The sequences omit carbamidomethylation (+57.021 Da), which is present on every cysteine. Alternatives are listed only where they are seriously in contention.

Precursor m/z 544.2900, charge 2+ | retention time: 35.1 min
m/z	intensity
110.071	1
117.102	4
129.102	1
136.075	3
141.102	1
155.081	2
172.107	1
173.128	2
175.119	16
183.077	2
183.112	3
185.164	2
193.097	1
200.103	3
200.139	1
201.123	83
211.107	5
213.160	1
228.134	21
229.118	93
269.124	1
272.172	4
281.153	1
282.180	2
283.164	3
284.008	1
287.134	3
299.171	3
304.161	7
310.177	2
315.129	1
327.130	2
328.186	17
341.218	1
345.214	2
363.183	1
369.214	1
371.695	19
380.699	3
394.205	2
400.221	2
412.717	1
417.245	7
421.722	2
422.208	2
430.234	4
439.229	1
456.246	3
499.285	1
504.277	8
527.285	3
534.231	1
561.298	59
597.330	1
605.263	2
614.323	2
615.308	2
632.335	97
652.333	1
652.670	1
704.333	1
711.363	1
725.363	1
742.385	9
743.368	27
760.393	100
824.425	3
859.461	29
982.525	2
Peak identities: {"y1": 175.119, "y2": 304.161, "y3": 417.245, "y4": 504.277, "y5": 561.298, "y5²⁺": 281.153, "y6": 632.335, "y7": 760.393, "y7²⁺": 380.699, "y8": 859.461, "y8²⁺": 430.234, "b2": 229.118, "b3": 328.186, "b4": 456.246, "b5": 527.285, "y2-NH3": 287.134, "y3-NH3": 400.221, "y6-H2O": 614.323, "y6-NH3": 615.308, "y7-H2O": 742.385, "y7-NH3": 743.368, "y7-H2O²⁺": 371.695, "y8-NH3²⁺": 421.722, "b2-H2O": 211.107, "b3-H2O": 310.177, "a2": 201.123, "a5": 499.285, "int QA-CO": 172.107, "int LV-CO": 185.164, "int QA": 200.103, "int VQ-CO": 200.139, "int LV": 213.160, "int VQ": 228.134, "int VQA": 299.171, "int LVQ": 341.218}
Best candidate: DLVQAGSIER, very high
Mods: none; Molecular formula: C45H78N14O17; Intensity explained: 91%; Bonds covered: 8 of 9; Protein match: Tigger transposable element-derived protein 5 (TIGD5, Q53EQ6); Position in protein: 466-475; Protein's organism: Homo sapiens; Measured neutral mass: 1086.565 Da

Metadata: The sample analysed here came from Homo sapiens. Fragmentation = HCD.